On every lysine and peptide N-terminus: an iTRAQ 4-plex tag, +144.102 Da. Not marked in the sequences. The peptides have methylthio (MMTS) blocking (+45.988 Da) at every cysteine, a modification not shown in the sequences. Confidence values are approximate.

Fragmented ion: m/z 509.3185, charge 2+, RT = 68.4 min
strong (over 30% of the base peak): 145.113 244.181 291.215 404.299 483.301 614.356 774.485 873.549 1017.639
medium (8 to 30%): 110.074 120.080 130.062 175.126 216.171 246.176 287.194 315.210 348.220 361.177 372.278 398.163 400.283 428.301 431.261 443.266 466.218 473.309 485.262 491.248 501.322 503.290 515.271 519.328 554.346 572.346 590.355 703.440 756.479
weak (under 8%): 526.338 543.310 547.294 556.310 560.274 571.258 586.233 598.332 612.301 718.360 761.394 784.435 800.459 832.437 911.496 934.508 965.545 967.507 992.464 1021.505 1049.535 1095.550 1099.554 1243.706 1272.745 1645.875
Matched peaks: 291.215 -> y1 | 404.299 -> y2 | 519.328 -> y3 | 590.355 -> y4 | 703.440 -> y5 | 774.485 -> y6 | 244.181 -> b1 | 315.210 -> b2 | 428.301 -> b3 | 614.356 -> b5 | 501.322 -> y3-H2O | 572.346 -> y4-H2O | 756.479 -> y6-H2O
Peptide candidates: {"VALADIK": "90%"}
Mods: only the fixed ones | Intensity explained: 44% | Bond coverage: 6 of 6

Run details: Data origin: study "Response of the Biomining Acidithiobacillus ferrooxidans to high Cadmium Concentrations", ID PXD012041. Taxonomy: Acidithiobacillus ferrooxidans ATCC 53993. The sample: strain: ATCC 53993; material: cells; itraq mix: control (114), adapted to 100 mM CdSO4 (115), 60 min shock in 75 mM CdSO4 (116). Enzyme: trypsin. Note that the instrument was TripleTOF 5600.